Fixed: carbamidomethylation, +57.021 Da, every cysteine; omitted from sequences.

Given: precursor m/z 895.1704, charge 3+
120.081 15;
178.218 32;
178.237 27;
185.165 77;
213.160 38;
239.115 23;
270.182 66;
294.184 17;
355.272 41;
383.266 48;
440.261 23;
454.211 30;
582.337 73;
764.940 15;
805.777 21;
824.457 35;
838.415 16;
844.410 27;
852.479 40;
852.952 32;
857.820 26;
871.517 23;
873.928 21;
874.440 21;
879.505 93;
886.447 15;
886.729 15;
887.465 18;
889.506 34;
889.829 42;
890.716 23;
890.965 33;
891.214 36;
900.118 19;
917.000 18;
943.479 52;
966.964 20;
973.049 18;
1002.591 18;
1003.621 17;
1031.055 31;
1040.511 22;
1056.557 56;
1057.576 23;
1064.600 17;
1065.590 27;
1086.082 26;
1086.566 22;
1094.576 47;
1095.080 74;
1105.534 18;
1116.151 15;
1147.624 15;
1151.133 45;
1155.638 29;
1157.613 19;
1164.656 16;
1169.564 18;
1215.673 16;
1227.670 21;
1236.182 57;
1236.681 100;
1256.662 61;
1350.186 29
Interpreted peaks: y2 at 294.184; y3 at 454.211; y6 at 844.410; y7 at 943.479; y8 at 1056.557; y9 at 1155.638; y10 at 1256.662; y18++ at 1094.576; y19++ at 1151.133; y21++ at 1236.182; y21+++ at 824.457; b2 at 213.160; b3 at 270.182; b4 at 383.266; b9 at 1002.591; b14++ at 764.940; y18-NH3++ at 1086.082; y21-NH3++ at 1227.670; a2 at 185.165; a4 at 355.272; precursor-NH3+++ at 889.506; F immonium at 120.081; y18++ iso1 at 1095.080; y21++ iso1 at 1236.681
Best hit: IVGLIQDLKPNTITVLVNYLCFK + a sodium ion in place of a proton (+21.982 Da) (site open) (high, 90%)
Precursor neutral mass: 2682.489 Da

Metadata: The proteins were cleaved with trypsin. MS/MS on Orbitrap Fusion Lumos, fragmentation by HCD.